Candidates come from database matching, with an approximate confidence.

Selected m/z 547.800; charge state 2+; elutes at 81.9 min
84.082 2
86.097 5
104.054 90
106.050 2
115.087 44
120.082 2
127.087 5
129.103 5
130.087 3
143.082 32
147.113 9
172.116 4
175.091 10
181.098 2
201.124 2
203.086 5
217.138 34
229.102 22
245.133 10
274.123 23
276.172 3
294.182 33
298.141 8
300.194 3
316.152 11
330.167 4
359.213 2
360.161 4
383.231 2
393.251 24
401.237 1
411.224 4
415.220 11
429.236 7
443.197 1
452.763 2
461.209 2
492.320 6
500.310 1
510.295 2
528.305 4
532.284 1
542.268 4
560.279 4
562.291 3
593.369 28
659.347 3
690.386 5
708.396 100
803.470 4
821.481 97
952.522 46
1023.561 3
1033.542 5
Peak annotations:
147.11  y1
294.18  y2
393.25  y3
492.32  y4
593.37  y5
708.40  y6
821.48  y7
952.52  y8
1023.56  y9
143.08  b2
274.12  b3
129.10  y1-H2O
130.09  y1-NH3
276.17  y2-H2O
690.39  y6-H2O
803.47  y7-H2O
115.09  a2
175.09  int. AM-CO
201.12  int. TV
203.09  int. AM
217.14  int. ML-CO
245.13  int. ML
298.14  int. DTV-H2O
300.19  int. TVV
316.15  int. DTV
330.17  int. LDT
360.16  int. MLD
415.22  int. DTVV
429.24  int. LDTV
461.21  int. MLDT
84.08  imm(K-NH3)
86.10  imm(L/I)
104.05  imm(M)
120.08  imm(F)
Top candidate: AAMLDTVVFK
Assignment confidence: 99%
Modifications: none
Monoisotopic mass: 1093.5842 Da
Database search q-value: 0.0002
Protein match: 26S proteasome non-ATPase regulatory subunit 14 (PSMD14, O00487)
Measured neutral mass: 1093.585 Da

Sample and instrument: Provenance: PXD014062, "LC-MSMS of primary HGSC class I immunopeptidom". Source organism: Homo sapiens. Experimental condition: material: ovarian tumor tissue; clinical group: high-grade serous ovarian carcinoma; extract: MHC class I immunoprecipitated peptides (W6/32). These are peptides measured without any protease digest. The mass spectrometer was Q Exactive HF.